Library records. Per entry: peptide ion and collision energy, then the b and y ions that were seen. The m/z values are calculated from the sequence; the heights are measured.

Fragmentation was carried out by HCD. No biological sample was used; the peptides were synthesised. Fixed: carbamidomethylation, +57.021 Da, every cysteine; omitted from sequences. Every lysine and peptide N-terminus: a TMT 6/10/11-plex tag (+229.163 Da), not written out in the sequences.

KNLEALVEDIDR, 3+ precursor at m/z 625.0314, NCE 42
mass=175.119;height=100 (y1)
mass=290.146;height=6 (y2)
mass=294.218;height=8 (b1^2+)
mass=351.239;height=26 (b2^2+)
mass=403.230;height=68 (y3)
mass=407.781;height=17 (b3^2+)
mass=472.302;height=87 (b4^2+)
mass=507.821;height=71 (b5^2+)
mass=518.257;height=17 (y4)
mass=564.363;height=42 (b6^2+)
mass=587.428;height=4 (b1)
mass=613.897;height=9 (b7^2+)
mass=647.299;height=9 (y5)
mass=678.419;height=4 (b8^2+)
mass=701.471;height=3 (b2)
mass=735.932;height=12 (b9^2+)
mass=746.368;height=10 (y6)
mass=814.555;height=2 (b3)
mass=849.988;height=3 (b11^2+)
mass=930.489;height=12 (y8)
mass=943.598;height=6 (b4)
mass=1014.635;height=4 (b5)
mass=1059.532;height=5 (y9)
mass=1127.719;height=2 (b6)
mass=1172.616;height=3 (y10)
mass=1286.659;height=4 (y11)

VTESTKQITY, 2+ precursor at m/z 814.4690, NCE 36
mass=182.081;height=1 (y1)
mass=283.129;height=4 (y2)
mass=329.239;height=35 (b1)
mass=430.286;height=13 (b2)
mass=552.837;height=28 (b6^2+)
mass=559.329;height=22 (b3)
mass=616.866;height=100 (b7^2+)
mass=646.361;height=14 (b4)
mass=673.408;height=47 (b8^2+)
mass=723.932;height=26 (b9^2+)
mass=747.409;height=9 (b5)
mass=881.529;height=10 (y5)
mass=982.577;height=6 (y6)
mass=1069.609;height=13 (y7)
mass=1104.667;height=2 (b6)
mass=1198.652;height=5 (y8)
mass=1232.725;height=2 (b7)
mass=1299.699;height=21 (y9)

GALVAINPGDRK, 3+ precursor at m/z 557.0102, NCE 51
mass=266.692;height=8 (y2^2+)
mass=287.192;height=30 (b1)
mass=358.229;height=77 (b2)
mass=376.276;height=29 (y1)
mass=401.243;height=3 (y5^2+)
mass=471.313;height=100 (b3)
mass=532.377;height=8 (y2)
mass=570.381;height=62 (b4)
mass=641.418;height=30 (b5)
mass=647.377;height=1 (b11^2+)
mass=754.502;height=2 (b6)
mass=801.478;height=4 (y5)
mass=915.521;height=2 (y6)
mass=1028.605;height=1 (y7)
mass=1099.642;height=2 (y8)
mass=1198.711;height=1 (y9)

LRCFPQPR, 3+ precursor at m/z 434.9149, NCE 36
mass=175.119;height=30 (y1)
mass=249.145;height=12 (y4^2+)
mass=250.181;height=23 (b2^2+)
mass=272.172;height=29 (y2)
mass=322.679;height=1 (y5^2+)
mass=330.197;height=17 (b3^2+)
mass=343.254;height=10 (b1)
mass=400.230;height=10 (y3)
mass=403.731;height=47 (b4^2+)
mass=452.257;height=16 (b5^2+)
mass=480.745;height=2 (y7^2+)
mass=497.283;height=100 (y4)
mass=499.355;height=8 (b2)
mass=516.287;height=34 (b6^2+)
mass=644.352;height=18 (y5)
mass=659.386;height=1 (b3)
mass=804.382;height=16 (y6)
mass=806.454;height=3 (b4)
mass=903.507;height=1 (b5)
mass=1031.566;height=2 (b6)